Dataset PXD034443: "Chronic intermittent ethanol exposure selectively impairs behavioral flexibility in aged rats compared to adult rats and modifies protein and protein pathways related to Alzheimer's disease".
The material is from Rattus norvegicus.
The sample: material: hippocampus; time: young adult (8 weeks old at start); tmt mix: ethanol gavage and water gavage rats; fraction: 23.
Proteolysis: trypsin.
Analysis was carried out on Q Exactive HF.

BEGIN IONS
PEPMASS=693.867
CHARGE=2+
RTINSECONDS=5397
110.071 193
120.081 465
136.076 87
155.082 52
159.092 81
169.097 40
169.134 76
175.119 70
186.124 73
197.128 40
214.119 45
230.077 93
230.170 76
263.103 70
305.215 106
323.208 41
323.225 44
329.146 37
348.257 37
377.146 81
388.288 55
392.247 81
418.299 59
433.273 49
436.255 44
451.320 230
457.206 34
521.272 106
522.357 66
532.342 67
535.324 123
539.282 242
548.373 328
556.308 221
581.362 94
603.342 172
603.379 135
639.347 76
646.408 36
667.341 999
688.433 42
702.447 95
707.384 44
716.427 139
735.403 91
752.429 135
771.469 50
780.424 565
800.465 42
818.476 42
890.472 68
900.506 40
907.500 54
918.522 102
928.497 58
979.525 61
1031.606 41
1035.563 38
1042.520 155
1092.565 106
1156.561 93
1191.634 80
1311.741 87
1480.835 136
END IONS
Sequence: [TMTpro]-SM[Oxidation]QLFDNVI [very high, 99%]
PTMs: a TMTpro tag on the N-terminus and oxidation on M2; Theoretical neutral mass: 1385.7185 Da; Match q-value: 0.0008; Protein: A-type potassium channel modulatory protein KCNIP2 (Kcnip2, Q9JM59); Protein positions: 262-270; Taxon: Rattus norvegicus; Observed mass: 1385.719 Da; Order taken from the database: F5-D6, V8-I9
Interpreted peaks: imm(F) (120.08); intact tag (305.22); internal DNV (329.15); internal FDN (377.15); b(1) (392.25); b(2)-H2O (521.27); b(2) (539.28); b(3)-CH4SO (603.34); a(3) (639.35); b(3) (667.34); b(4)-CH4SO (716.43); a(4) (752.43); b(4) (780.42); b(6) (1042.52); b(7)-CH4SO (1092.57); b(7) (1156.56); b(8)-CH4SO (1191.63)